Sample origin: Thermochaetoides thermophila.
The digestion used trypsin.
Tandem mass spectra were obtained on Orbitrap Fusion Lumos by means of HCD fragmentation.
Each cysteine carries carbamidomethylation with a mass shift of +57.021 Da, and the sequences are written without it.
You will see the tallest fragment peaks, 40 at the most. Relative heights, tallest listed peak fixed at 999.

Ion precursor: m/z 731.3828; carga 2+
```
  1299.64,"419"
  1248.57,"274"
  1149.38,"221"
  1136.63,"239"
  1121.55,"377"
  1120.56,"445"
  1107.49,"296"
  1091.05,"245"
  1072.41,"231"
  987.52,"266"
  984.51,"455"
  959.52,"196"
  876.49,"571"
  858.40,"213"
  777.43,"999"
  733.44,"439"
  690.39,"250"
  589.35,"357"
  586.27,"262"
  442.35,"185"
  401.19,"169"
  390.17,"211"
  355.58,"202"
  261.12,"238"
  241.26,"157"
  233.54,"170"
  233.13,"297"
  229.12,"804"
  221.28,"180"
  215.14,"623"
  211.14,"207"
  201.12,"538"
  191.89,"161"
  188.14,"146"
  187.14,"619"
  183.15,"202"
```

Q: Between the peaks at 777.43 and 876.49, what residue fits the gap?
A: Gap 99.06: valine (V), residue mass 99.07.

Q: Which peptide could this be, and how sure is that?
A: DLLDEVSTPGFLR - 99%

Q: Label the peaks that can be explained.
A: 589.35 -> y5, 690.39 -> y6, 777.43 -> y7, 876.49 -> y8, 1120.56 -> y10, 229.12 -> b2, 586.27 -> b5, 987.52 -> y9-H2O, 201.12 -> a2

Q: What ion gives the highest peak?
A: The peak at m/z 777.43 is assigned to y7, which represents the last 7 residues (STPGFLR), charge 1+.

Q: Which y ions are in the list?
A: y5, y6, y7, y8 and y10.

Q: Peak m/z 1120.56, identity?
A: m/z 1120.56 is due to y10, that is, the last 10 residues (DEVSTPGFLR), charge 1+.

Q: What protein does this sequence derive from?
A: UDP-N-acetylglucosamine transferase subunit ALG13 (ALG13, G0S9I9, Chaetomium thermophilum), residues 32 to 44.